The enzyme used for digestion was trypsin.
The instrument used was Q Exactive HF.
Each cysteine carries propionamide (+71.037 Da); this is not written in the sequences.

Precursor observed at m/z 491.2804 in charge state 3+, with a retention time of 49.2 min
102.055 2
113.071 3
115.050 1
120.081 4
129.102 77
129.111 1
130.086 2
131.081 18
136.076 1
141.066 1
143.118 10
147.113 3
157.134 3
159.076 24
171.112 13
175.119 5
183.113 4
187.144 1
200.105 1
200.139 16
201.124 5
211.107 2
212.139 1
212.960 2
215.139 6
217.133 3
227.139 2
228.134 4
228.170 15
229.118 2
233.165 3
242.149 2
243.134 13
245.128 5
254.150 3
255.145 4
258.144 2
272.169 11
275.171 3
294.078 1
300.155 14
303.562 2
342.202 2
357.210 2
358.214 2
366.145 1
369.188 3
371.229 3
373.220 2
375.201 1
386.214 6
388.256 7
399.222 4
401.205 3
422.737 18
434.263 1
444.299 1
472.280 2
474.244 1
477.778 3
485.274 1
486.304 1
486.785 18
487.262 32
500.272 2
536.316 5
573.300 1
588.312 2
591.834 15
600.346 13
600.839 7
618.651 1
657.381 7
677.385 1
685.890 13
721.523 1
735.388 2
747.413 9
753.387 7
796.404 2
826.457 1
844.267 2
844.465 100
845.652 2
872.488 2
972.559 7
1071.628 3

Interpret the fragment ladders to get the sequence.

The precursor ion (m/z 491.2804, charge 3+) has a neutral mass of 1470.819 Da.

y-ion series, C-terminus onward, starting at 19.018 (water plus a proton):
y1 175.119: +156.101 = R
y2 272.169: +97.050 = P
y3 386.214: +114.045 = N
y4 487.262: +101.048 = T
y5 600.346: +113.084 = L/I
y6 747.413: +147.067 = F
y7 844.465: +97.052 = P
y8 972.559: +128.094 = K
y9 1071.628: +99.069 = V
Between the last y ion and the whole peptide (MH+): 400.20 = a stretch of undetermined residues

b series, read from the N-terminus, starting from a proton (1.007):
b2 159.076: +158.069 = a gap, perhaps A + S, or G + T
b4 401.205: +242.129 = a gap, perhaps E + L/I, or K + N
b5 500.272: +99.067 = V
b 872.488: +372.216 = a stretch of undetermined residues

Partial sequence: <gap 158.069><gap 242.129>VKPFLTNPR. I and L are not distinguished.

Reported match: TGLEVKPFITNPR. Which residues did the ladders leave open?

Gap 158.069 -> TG (158.069)
Gap 242.129 -> LE (242.127)
Peptide mass: 1470.819 Da (calculated).

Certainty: almost certain, 99%
Identified fragments: 175.119 [y1] | 272.169 [y2] | 386.214 [y3] | 487.262 [y4] | 600.346 [y5] | 747.413 [y6] | 844.465 [y7] | 422.737 [y7(2+)] | 972.559 [y8] | 486.785 [y8(2+)] | 1071.628 [y9] | 536.316 [y9(2+)] | 657.381 [y11(2+)] | 685.890 [y12(2+)] | 159.076 [b2] | 401.205 [b4] | 500.272 [b5] | 872.488 [b8] | 600.839 [b11(2+)] | 255.145 [y2-NH3] | 369.188 [y3-NH3] | 826.457 [y7-H2O] | 477.778 [y8-H2O(2+)] | 677.385 [y12-NH3(2+)] | 141.066 [b2-H2O] | 254.150 [b3-H2O] | 591.834 [b11-H2O(2+)] | 131.081 [a2] | 472.280 [a5] | 485.274 [prec-H2O(3+)] | 143.118 [internal GL-CO] | 171.112 [internal GL] | 187.144 [internal IT-CO] | 201.124 [internal EV-CO] | 211.107 [internal EV-H2O] | 215.139 [internal IT] | 217.133 [internal PF-CO] | 228.170 [internal VK] | 229.118 [internal EV] | 243.134 [internal LE] | 245.128 [internal PF] | 300.155 [internal GLE] | 342.202 [internal LEV] | 357.210 [internal EVK] | 358.214 [internal PFI] | 373.220 [internal KPF] | 399.222 [internal GLEV] | 486.304 [internal KPFI] | 573.300 [internal PFITN] | 102.055 [imm(E)] | 120.081 [imm(F)]